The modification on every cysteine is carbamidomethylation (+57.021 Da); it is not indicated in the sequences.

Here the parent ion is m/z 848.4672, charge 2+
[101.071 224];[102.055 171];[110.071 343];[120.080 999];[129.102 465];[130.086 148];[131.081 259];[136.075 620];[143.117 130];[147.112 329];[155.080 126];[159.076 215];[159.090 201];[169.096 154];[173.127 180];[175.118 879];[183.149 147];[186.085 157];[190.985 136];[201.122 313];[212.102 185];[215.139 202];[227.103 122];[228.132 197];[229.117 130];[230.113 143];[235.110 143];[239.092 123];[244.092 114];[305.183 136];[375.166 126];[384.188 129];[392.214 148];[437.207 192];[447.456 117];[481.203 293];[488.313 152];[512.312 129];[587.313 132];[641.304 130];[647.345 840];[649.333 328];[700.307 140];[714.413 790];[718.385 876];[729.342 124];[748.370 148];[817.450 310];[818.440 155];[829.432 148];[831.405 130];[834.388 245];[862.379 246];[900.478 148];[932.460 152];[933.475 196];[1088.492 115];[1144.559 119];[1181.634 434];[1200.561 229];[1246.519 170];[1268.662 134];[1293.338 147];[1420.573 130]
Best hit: ISINSPALADPELISR
Estimated probability: 99%
Other contenders: none close
Modifications: none; Elemental formula: C74H126N20O25; Share of listed intensity explained: 21%; Backbone bonds with an ion: 8 of 15; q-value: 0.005; Measured neutral mass: 1694.920 Da; Order taken from the database: I1-S2, I3-N4, P6-L8, P11-E12, L13-S15
Fragment annotation: 175.12 y1, 714.41 y6, 1181.63 y11, 201.12 b2, 173.13 a2, 102.06 immonium E, 488.31 y4, 829.43 y7, 900.48 y8, 1268.66 y12

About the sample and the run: The digestion used trypsin. The measurements were made on Q Exactive HF-X.